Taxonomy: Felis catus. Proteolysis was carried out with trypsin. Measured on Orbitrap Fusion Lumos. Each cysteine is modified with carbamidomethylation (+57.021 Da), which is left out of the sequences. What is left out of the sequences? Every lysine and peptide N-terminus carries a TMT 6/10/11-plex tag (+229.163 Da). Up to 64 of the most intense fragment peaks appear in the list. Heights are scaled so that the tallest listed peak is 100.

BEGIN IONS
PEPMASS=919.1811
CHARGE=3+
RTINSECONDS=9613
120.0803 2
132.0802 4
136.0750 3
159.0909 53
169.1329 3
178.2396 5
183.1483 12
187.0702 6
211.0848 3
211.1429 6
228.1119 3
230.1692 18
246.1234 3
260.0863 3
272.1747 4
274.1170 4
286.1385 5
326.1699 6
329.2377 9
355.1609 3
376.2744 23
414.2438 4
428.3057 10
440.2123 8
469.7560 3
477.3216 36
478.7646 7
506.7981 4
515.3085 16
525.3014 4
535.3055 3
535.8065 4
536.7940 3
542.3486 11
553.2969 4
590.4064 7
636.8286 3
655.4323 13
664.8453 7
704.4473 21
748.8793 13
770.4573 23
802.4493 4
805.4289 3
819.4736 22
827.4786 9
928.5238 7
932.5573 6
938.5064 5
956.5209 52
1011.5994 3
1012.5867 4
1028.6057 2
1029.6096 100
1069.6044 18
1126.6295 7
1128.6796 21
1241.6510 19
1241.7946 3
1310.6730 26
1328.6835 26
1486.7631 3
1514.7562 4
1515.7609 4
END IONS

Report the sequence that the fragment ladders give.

The neutral mass of the precursor (m/z 919.1811, 3+) is 2754.521 Da.

y ladder (C-terminus first), start = water + proton (19.018):
y1 376.2744: +357.2566 = K(+229.16)
y2 477.3216: +101.0472 = T
y3 590.4064: +113.0848 = L/I
y4 704.4473: +114.0409 = N
y5 819.4736: +115.0263 = D
y6 932.5573: +113.0837 = L/I
y7 1029.6096: +97.0523 = P
y8 1128.6796: +99.0700 = V
From the last y ion to the whole peptide (MH+): 1626.85 = an open gap

Series: b; read from: N-terminus; start: a proton (1.007):
b1 329.2377: +328.2304 = V with the terminal +229.16
b2 428.3057: +99.0680 = V
b3 542.3486: +114.0429 = N
b4 655.4323: +113.0837 = L/I
b5 770.4573: +115.0250 = perhaps D
b6 827.4786: +57.0213 = G
b7 956.5209: +129.0423 = E
b8 1069.6044: +113.0835 = L/I
b9 1126.6295: +57.0251 = G
b10 1241.6510: +115.0215 = D
b11 1328.6835: +87.0325 = S
b12 1514.7562: +186.0727 = W

b 1514.7562 plus y 1128.6796 differs from the neutral mass plus two protons by 113.10 = L/I

So far the sequence reads VVNL<gap 115.0250>GELGDSWLVPLDNLTK, with masses in place of the unread parts. Read L as L or I.

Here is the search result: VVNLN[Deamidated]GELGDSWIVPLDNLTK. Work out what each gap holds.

115.0250 Da is N[Deamidated], whose residues add up to 115.027.
Total: 2754.521 Da calculated, 2754.521 Da from the precursor.

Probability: 99%
Assignments:
mz,ion
159.0909,imm(W)
183.1483,PL-CO internal
187.0702,GE internal
211.1429,PL internal
230.1692,tag ion
246.1234,SW-CO internal
260.0863,GDS internal
274.1170,SW internal
286.1385,LN[Deamidated]G internal
326.1699,PLD internal
329.2377,b1+
376.2744,y1+
428.3057,b2+
440.2123,PLDN internal
477.3216,y2+
506.7981,y7-NH3++
515.3085,y7++
542.3486,b3+
553.2969,PLDNL internal
590.4064,y3+
655.4323,b4+
704.4473,y4+
770.4573,b5+
802.4493,y5-NH3+
819.4736,y5+
827.4786,b6+
928.5238,a7+
932.5573,y6+
938.5064,b7-H2O+
956.5209,b7+
1011.5994,y7-H2O+
1012.5867,y7-NH3+
1029.6096,y7+
1069.6044,b8+
1126.6295,b9+
1128.6796,y8+
1241.6510,b10+
1310.6730,b11-H2O+
1328.6835,b11+
1486.7631,a12+
1514.7562,b12+
1515.7609,b12+ iso1